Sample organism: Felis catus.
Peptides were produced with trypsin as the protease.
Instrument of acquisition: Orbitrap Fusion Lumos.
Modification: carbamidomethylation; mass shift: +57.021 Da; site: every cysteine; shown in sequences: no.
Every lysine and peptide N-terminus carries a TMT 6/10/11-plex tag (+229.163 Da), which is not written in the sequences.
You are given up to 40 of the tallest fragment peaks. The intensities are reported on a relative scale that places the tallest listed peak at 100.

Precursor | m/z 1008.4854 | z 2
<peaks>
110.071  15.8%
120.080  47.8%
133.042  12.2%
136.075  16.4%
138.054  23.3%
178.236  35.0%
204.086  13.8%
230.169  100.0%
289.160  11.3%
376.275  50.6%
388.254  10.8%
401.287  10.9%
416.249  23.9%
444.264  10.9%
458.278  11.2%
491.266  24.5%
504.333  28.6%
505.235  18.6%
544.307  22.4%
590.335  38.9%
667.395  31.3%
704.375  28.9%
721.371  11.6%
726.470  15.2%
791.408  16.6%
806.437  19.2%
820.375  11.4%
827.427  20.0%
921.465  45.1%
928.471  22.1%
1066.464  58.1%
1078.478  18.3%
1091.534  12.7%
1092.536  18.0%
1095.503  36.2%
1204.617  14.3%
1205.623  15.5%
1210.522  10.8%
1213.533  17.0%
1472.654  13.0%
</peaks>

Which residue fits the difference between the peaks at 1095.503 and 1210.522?
A residue mass of 115.027, that of aspartate (D), matches the observed gap of 115.019.

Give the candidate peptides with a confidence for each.
* WQYVDQFVSESEGGR	99%

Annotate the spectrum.
| m/z | ion |
|---|---|
| 289.160 | y3 |
| 505.235 | y5 |
| 820.375 | y8 |
| 1095.503 | y10 |
| 1210.522 | y11 |
| 1472.654 | y13 |
| 416.249 | b1 |
| 544.307 | b2 |
| 806.437 | b4 |
| 921.465 | b5 |
| 1078.478 | y10-17 |
| 388.254 | a1 |
| 120.080 | imm. F |
| 136.075 | imm. Y |
| 230.169 | intact tag |